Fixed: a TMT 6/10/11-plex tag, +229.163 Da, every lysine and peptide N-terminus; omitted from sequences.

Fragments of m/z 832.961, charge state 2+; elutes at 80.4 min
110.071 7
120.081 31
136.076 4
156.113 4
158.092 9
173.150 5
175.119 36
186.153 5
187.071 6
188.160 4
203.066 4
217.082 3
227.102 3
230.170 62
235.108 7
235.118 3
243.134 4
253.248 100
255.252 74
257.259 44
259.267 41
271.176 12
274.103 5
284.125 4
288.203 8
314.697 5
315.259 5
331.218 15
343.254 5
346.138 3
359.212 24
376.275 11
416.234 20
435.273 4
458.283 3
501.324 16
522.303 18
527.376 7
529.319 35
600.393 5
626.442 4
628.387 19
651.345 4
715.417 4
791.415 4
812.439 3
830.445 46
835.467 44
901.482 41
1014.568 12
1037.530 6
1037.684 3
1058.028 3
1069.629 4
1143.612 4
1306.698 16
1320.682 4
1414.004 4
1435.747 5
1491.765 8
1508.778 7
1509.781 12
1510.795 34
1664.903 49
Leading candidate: EGLVSDAIESFIR
Posterior probability: 99%
PTMs: only the fixed ones
Matched intensity: 57%
Order not shown by the fragments: none
Explained peaks: 120.081 imm(F); 158.092 y1-NH3; 175.119 y1; 187.071 internal-DA; 203.066 internal-SD; 217.082 internal-ES; 230.170 intact tag; 235.108 internal-SF; 243.134 internal-IE; 271.176 y2-NH3; 274.103 internal-SDA; 288.203 y2; 331.218 a1; 359.212 b1; 416.234 b2; 435.273 y3; 501.324 a3; 522.303 y4; 529.319 b3; 600.393 a4; 628.387 b4; 651.345 y5; 715.417 b5; 812.439 b6-H2O; 830.445 b6; 835.467 y7; 901.482 b7; 1014.568 b8; 1037.530 y9; 1143.612 b9; 1306.698 y12; 1664.903 precursor

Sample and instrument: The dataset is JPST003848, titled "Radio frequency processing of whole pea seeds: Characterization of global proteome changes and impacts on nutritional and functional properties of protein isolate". Species of origin: Lathyrus oleraceus subsp. oleraceus. Enzymatic digestion was performed using trypsin. The measurements were made on Q Exactive.